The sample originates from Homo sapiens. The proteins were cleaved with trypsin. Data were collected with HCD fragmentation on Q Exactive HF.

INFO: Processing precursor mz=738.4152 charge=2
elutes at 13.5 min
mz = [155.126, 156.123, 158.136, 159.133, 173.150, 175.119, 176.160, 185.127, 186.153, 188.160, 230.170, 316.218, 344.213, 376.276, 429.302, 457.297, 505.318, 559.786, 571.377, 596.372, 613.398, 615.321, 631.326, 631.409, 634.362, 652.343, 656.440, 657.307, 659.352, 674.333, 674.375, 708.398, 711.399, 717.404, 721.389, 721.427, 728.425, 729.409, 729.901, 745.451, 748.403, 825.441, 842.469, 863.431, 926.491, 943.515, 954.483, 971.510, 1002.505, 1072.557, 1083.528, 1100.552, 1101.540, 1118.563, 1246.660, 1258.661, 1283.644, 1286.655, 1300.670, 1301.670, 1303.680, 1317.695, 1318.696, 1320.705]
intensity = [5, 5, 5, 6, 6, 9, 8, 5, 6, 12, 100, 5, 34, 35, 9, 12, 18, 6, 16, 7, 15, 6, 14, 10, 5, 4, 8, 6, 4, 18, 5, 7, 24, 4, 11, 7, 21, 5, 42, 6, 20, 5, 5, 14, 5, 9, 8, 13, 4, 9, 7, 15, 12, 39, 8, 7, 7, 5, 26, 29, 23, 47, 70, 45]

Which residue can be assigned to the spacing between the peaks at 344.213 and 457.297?
Here the gap is 113.084, a match for leucine or isoleucine (L/I) with its residue mass of 113.084.

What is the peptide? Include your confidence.
1) (tmt)-NIRDNEEK(tmt): 99%

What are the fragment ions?
m/z 230.170: whole tag
m/z 729.901: prec-NH3++
m/z 376.276: y1
m/z 344.213: b1
m/z 711.399: b4-NH3
m/z 728.425: b4
m/z 748.403: y4
m/z 505.318: y2
m/z 613.398: b3
m/z 1100.552: b7
m/z 863.431: y5
m/z 971.510: b6
m/z 457.297: b2
m/z 943.515: a6
m/z 429.302: a2
m/z 1072.557: a7
m/z 954.483: b6-NH3
m/z 1083.528: b7-NH3
m/z 596.372: b3-NH3
m/z 316.218: a1
m/z 825.441: b5-NH3
m/z 729.409: prec-H2O++
m/z 634.362: y3
m/z 842.469: b5
m/z 1002.505: y6-NH3